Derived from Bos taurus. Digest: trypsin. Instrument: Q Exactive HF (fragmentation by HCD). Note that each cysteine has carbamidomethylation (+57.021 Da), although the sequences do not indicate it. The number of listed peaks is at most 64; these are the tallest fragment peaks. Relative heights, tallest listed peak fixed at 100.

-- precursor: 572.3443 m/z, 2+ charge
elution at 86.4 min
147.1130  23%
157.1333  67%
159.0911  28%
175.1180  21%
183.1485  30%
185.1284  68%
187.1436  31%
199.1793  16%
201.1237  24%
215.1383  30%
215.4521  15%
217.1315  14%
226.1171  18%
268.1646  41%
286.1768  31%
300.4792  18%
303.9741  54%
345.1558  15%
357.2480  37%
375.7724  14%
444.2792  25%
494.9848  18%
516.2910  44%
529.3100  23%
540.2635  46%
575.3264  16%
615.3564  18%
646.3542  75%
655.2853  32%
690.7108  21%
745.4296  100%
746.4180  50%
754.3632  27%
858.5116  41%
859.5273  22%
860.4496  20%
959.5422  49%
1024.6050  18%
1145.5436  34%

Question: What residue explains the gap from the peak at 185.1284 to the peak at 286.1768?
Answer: A residue mass of 101.0477, that of threonine (T), matches the observed gap of 101.0484.

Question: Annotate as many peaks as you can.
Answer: 147.1130: y1 +K, 357.2480: y3 +PL, 444.2792: y4 +S, 575.3264: y5 +M, 646.3542: y6 +A, 745.4296: y7 +V, 858.5116: y8 +L, 959.5422: y9 +T, 185.1284: b2 +AL, 286.1768: b3 +T, 268.1646: b3-H2O, 157.1333: a2, 187.1436: int. LT-CO, 215.1383: int. LT

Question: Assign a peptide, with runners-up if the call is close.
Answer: ALTLVAMSPLK
Conf.: very strong, 99%

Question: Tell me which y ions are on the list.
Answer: y1, y3, y4, y5, y6, y7, y8 and y9.

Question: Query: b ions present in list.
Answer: b2 and b3.

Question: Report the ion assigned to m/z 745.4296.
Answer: mz=745.4296; ion=y7; description=the last 7 residues (VAMSPLK), charge 1+